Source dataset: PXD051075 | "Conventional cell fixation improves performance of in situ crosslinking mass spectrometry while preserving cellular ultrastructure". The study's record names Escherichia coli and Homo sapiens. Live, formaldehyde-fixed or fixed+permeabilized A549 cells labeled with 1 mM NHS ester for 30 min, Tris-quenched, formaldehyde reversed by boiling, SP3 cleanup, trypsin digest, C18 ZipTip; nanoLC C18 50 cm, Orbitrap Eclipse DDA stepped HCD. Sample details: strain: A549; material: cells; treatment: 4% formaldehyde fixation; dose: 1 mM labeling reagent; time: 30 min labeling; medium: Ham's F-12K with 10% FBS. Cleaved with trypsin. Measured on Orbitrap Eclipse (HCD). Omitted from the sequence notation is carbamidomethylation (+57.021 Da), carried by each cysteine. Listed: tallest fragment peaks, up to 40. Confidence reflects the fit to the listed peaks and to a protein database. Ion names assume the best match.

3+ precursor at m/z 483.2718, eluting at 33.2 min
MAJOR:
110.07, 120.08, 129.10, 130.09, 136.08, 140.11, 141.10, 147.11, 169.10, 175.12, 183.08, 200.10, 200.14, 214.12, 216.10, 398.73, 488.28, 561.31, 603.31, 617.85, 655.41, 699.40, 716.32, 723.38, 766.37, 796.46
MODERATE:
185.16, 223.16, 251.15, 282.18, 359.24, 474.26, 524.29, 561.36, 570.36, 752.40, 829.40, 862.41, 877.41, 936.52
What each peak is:
147.11	y(1)+
655.41	y(5)+
936.52	y(8)+
561.31	y(10)++
617.85	y(11)++
214.12	b(2)+
129.10	y(1)-H2O+
130.09	y(1)-NH3+
524.29	y(9)-NH3++
110.07	H immonium
Interpretation: VNIGQGSHPQK(+56.03)VK
Confidence: 40%